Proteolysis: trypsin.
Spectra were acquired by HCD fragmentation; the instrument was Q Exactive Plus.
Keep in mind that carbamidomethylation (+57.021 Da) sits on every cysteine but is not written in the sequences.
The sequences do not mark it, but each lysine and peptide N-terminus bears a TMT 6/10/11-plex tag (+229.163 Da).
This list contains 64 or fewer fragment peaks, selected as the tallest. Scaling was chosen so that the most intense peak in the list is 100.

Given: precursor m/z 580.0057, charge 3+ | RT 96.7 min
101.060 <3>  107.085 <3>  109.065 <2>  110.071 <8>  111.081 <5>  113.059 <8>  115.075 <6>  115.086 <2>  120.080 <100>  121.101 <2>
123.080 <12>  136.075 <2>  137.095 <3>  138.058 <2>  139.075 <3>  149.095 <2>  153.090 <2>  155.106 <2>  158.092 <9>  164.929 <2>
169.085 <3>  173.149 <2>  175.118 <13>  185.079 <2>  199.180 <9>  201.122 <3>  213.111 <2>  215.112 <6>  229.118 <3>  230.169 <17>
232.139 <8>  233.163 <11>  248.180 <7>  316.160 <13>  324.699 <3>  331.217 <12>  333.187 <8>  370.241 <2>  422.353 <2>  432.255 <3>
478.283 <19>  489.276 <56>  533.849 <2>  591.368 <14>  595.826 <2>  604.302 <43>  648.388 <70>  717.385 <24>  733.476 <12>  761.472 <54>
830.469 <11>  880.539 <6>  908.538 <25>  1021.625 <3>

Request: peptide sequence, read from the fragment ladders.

Taking the precursor at m/z 580.0057 with its charge of 3+, we get a neutral mass of 1736.995 Da.

y fragments, read from the C-terminus, starting with one water and one proton (19.018):
y1 175.118: +156.100 = R
y2 232.139: +57.021 = G
y3 333.187: +101.048 = T
y4 432.255: +99.068 = V
y5 489.276: +57.021 = G
y6 604.302: +115.026 = D
y7 717.385: +113.083 = L/I
y8 830.469: +113.084 = L/I
Remainder from the last y ion to MH+: 907.53 = a gap (residues unknown)

b ladder as read from the N-terminus, with a proton (1.007) as the base:
b1 331.217: +330.210 = T with the terminal +229.16
b2 478.283: +147.066 = F
b3 591.368: +113.085 = L/I
b4 648.388: +57.020 = G
b5 761.472: +113.084 = L/I
b6 908.538: +147.066 = F
b7 1021.625: +113.087 = L/I

The match is the peptide TFIGIFLIDGVTGR. Its calculated mass is 1737.003 Da. Caveat: nothing in these steps tells L from I.

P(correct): 0.99
Peaks accounted for: {"120.080": "imm. F", "158.092": "y1-NH3", "175.118": "y1", "201.122": "int(VT)", "215.112": "y2-NH3", "229.118": "int(ID)", "230.169": "tag ion", "232.139": "y2", "316.160": "y3-NH3", "331.217": "b1", "333.187": "y3", "432.255": "y4", "478.283": "b2", "489.276": "y5", "591.368": "b3", "604.302": "y6", "648.388": "b4", "717.385": "y7", "733.476": "a5", "761.472": "b5", "830.469": "y8", "908.538": "b6", "1021.625": "b7"}